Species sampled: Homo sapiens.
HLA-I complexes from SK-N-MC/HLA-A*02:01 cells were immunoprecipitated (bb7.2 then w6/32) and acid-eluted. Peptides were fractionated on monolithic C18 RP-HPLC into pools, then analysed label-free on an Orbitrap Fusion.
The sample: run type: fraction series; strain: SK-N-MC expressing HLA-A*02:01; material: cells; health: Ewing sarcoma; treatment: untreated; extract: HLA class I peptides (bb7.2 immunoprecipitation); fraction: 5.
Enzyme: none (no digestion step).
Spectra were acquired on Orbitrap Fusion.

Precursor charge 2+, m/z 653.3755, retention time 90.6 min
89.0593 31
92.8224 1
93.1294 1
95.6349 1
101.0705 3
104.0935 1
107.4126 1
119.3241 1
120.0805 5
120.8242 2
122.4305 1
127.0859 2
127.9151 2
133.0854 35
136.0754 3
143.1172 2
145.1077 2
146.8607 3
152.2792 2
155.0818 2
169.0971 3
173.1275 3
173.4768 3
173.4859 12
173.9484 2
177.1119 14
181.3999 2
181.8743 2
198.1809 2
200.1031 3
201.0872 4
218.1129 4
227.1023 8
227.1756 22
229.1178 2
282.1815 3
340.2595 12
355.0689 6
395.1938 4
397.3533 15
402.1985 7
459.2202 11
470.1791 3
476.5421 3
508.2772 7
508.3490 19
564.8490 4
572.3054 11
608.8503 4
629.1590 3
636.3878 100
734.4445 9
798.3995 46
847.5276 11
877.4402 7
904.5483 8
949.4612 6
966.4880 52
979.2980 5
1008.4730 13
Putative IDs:
  LLLPAPELGPSQA, almost certain, 99%
PTMs: none; Bond coverage: 7 of 12; Measured neutral mass: 1304.736 Da; Stretches of unproven order: P4-A5, P6-E7, P10-S11, Q12-A13
Marked peaks:
m/z 218.11: y2
m/z 402.20: y4
m/z 459.22: y5
m/z 572.31: y6
m/z 798.40: y8
m/z 966.49: y10
m/z 227.18: b2
m/z 340.26: b3
m/z 508.35: b5
m/z 734.44: b7
m/z 847.53: b8
m/z 904.55: b9
m/z 200.10: y2-H2O
m/z 201.09: y2-NH3
m/z 949.46: y10-NH3
m/z 282.18: internal LPA
m/z 395.19: internal PAPE
m/z 508.28: internal PAPEL
m/z 101.07: immonium Q